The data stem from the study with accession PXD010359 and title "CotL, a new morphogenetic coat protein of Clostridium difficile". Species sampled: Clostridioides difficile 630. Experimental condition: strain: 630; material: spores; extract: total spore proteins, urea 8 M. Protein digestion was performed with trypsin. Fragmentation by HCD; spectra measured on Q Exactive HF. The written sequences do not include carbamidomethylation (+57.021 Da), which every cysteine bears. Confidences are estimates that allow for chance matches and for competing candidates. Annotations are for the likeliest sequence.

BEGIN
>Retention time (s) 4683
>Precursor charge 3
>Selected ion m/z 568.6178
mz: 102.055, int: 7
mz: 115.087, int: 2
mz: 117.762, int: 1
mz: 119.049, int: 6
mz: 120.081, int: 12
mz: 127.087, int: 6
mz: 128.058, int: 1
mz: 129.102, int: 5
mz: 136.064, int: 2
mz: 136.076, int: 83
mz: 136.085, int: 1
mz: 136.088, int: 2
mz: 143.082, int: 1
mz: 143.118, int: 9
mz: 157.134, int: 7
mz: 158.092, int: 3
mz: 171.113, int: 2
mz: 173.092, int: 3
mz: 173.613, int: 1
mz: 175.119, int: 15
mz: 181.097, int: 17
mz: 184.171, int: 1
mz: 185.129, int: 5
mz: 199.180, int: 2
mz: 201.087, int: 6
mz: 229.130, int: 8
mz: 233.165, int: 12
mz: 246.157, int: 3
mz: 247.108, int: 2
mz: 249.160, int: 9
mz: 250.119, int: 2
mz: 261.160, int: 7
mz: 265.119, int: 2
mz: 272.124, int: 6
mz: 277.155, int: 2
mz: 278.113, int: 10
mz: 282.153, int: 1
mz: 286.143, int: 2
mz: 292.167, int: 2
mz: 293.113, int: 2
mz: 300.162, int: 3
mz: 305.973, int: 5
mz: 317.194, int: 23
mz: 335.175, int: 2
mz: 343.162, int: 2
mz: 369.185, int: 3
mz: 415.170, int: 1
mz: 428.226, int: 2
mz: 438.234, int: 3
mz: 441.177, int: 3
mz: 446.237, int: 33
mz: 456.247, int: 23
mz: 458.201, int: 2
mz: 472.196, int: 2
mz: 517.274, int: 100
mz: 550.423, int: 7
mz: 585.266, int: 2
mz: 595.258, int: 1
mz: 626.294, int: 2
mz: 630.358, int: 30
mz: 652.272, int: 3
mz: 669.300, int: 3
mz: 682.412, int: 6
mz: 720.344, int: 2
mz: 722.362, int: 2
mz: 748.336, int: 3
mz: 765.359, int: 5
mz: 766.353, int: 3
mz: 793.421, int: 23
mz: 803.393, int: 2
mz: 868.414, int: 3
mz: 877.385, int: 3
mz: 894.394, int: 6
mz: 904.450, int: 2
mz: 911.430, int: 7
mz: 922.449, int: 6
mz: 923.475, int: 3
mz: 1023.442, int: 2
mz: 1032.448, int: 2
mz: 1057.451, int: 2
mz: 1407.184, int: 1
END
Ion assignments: 517.274 y(5) | 136.076 imm(Y) | 446.237 y(4) | 630.358 y(6) | 317.194 y(3) | 793.421 y(7) | 175.119 y(1) | 278.113 b(2) | 249.160 int. YL-CO | 143.118 int. GI-CO | 229.130 y(2)-NH3 | 157.134 int. LA-CO | 102.055 imm(E) | 911.430 b(7) | 894.394 b(7)-NH3 | 272.124 int. AEA | 201.087 int. AE | 185.129 int. LA | 652.272 b(5)-NH3 | 246.157 y(2) | 669.300 b(5) | 173.092 int. AE-CO | 441.177 b(3) | 158.092 y(1)-NH3 | 428.226 y(4)-H2O | 265.119 int. EY-CO | 277.155 int. YL | 250.119 a(2) | 293.113 int. EY | 171.113 int. GI | 343.162 int. AEAA | 115.087 int. AA-CO | 904.450 y(8)-H2O | 143.082 int. AA
Proposed sequence: YNYK(+43.01)GIEYLAEAAR, more likely than not / (+43.01)-YNYKGIEYLAEAAR, less likely
The doubt is over which residue is modified.
Organism: Clostridioides difficile
Observed mass: 1702.832 Da